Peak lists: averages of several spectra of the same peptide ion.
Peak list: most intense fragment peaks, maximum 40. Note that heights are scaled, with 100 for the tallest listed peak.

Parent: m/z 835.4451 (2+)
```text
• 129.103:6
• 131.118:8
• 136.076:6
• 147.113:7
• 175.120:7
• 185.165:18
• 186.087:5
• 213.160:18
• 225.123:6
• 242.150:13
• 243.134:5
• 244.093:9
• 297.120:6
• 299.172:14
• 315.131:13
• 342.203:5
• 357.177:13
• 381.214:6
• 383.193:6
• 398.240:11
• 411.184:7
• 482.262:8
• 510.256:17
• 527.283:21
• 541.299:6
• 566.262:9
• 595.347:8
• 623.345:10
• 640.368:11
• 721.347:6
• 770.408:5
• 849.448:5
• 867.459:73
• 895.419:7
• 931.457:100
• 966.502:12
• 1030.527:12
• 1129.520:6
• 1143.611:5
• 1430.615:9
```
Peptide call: VLENALVPPM[Oxidation]GESAVK (prob. 90%)
Modifications: oxidation on M10 | Elemental formula: C73H124N18O24S | Matched intensity: 75% | Stretches of unproven order: V1-L2, N4-A5, P8-V15
Ions assigned: y1-18 (129.103) | y1 (147.113) | a2 (185.165) | int. NA (186.087) | b2 (213.160) | int. LE-18 (225.123) | int. LE (243.134) | int. EN (244.093) | int. ENA-18 (297.120) | int. NAL (299.172) | int. ENA (315.131) | b3 (342.203) | int. LEN (357.177) | int. NALV (398.240) | b5-17 (510.256) | b5 (527.283) | b6-17 (623.345) | b6 (640.368) | y8-64 (770.408) | y9-64 (867.459) | y9 (931.457) | y10 (1030.527) | y11 (1143.611)

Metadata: Organism of origin: Escherichia coli. Spectra were acquired by HCD fragmentation.